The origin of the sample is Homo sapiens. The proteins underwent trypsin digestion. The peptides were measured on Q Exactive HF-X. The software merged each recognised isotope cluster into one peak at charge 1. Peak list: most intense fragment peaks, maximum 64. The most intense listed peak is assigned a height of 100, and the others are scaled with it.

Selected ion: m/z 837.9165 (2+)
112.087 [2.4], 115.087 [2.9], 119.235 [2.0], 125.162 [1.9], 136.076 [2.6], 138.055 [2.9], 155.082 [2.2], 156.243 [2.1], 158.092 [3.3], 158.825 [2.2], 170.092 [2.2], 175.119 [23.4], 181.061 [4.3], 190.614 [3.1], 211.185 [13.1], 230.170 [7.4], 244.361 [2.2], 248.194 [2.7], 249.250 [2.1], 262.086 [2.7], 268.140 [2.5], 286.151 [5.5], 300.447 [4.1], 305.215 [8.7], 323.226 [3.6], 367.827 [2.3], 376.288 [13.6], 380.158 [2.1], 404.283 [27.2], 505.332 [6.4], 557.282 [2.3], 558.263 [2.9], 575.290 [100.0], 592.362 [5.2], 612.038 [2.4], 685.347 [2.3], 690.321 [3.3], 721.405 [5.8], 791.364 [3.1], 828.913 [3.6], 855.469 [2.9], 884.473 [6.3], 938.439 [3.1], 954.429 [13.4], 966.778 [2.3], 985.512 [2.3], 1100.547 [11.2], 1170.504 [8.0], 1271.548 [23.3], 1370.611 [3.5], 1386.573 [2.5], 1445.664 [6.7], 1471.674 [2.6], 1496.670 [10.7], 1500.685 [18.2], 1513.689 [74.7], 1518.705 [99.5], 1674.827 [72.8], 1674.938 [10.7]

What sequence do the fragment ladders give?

Since the precursor at m/z 837.9165 has charge 2+, its neutral mass is 1673.818 Da.

y series, read from the C-terminus, beginning at water plus a proton (19.018):
y1 175.119: +156.101 = R
y ion 575.290: +400.171 = an unassigned stretch
y ion 690.321: +115.031 = D
y ion 791.364: +101.043 = T
y ion 954.429: +163.065 = Y
y ion 1170.504: +216.075 = perhaps D + T, or E + S (order unknown)
y ion 1271.548: +101.044 = T
Whole peptide (MH+) minus the last y ion: 403.28 = V with the terminal +304.21

b ions in order from the N-terminus, measured from a proton (1.007):
b1 404.283: +403.276 = V with the terminal +304.21
b2 505.332: +101.049 = T
b3 592.362: +87.030 = S
b4 721.405: +129.043 = E
b5 884.473: +163.068 = Y
b6 985.512: +101.039 = T
b7 1100.547: +115.035 = D

These singly charged ions give only part of the sequence: (+304.21)-VTSEYTD[400.171 Da]R.

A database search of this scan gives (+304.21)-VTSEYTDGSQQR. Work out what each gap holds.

- GSQQ: calculated 400.171, observed 400.171
Its calculated mass is 1673.818 Da, and the precursor gives 1673.818.

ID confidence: high
Annotation: Imm-R-NH3 = 112.087; Imm-Y = 136.076; y1-NH3 = 158.092; y1 = 175.119; y2-NH3 = 286.151; cleaved tag = 305.215; a1 = 376.288; b1 = 404.283; b2 = 505.332; y5-H2O = 557.282; y5-NH3 = 558.263; y5 = 575.290; b3 = 592.362; y6 = 690.321; b4 = 721.405; y7 = 791.364; precursor-H2O²⁺ = 828.913; b5 = 884.473; y8 = 954.429; b6 = 985.512; b7 = 1100.547; y10 = 1170.504; y11 = 1271.548; precursor = 1674.827